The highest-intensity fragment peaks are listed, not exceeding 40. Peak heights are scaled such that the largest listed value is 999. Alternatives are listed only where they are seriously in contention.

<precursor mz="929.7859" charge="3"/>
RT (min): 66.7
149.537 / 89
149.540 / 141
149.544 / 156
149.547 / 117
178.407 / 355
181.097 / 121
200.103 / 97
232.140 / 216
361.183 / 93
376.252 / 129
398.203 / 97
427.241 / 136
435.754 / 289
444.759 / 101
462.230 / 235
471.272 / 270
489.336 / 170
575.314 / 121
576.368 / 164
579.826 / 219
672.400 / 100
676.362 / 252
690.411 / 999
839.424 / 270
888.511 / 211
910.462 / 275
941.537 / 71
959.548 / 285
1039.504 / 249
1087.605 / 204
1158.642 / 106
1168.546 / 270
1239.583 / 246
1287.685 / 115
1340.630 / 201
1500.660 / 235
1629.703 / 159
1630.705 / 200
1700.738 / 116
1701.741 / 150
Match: [TMTpro]-ALSNPTAQAEC[Carbamidomethyl]TAEEAYTLTEGR
Estimated probability: 0.99
Modifications: a TMTpro tag on the N-terminus and carbamidomethylation on C11
Molecular formula: C110[13C]7H188N30[15N]2O44S
Calculated monoisotopic mass: 2786.3353 Da
Precursor error: +0.2 ppm
Bonds covered: 20 of 22
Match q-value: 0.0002
Neutral mass: 2786.336 Da
Ions assigned: 690.411 (b4) | 959.548 (b7) | 910.462 (y8) | 839.424 (y7) | 1168.546 (y10) | 676.362 (y6) | 1039.504 (y9) | 1239.583 (y11) | 1500.660 (y13) | 462.230 (y4) | 232.140 (y2) | 888.511 (b6) | 1087.605 (b8) | 1340.630 (y12) | 1630.705 (y14 isotope) | 489.336 (b2) | 576.368 (b3) | 1629.703 (y14) | 1701.741 (y15 isotope) | 376.252 (b1) | 181.097 (y3^2+) | 575.314 (y5) | 1700.738 (y15) | 1287.685 (b10) | 1158.642 (b9) | 672.400 (b4-H2O) | 200.103 (internal AQ) | 398.203 (internal PTAQ) | 361.183 (y3) | 941.537 (b7-H2O)

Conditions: The sample under study is from Homo sapiens. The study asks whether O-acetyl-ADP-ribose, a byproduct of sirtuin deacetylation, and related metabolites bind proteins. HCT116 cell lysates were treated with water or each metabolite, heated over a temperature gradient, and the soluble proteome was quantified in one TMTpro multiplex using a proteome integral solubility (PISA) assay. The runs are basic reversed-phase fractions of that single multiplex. Conditions of this sample: strain: HCT116; material: cell lysate; extract: soluble fraction after 48-58 °C heat gradient; multiplexed treatments: water control, O-acetyl-ADP-ribose, ADP-ribose, nicotinamide, NAD, AMP (1 mM each). The proteins were cleaved with trypsin. Instrument: Orbitrap Fusion Lumos; fragmentation: HCD.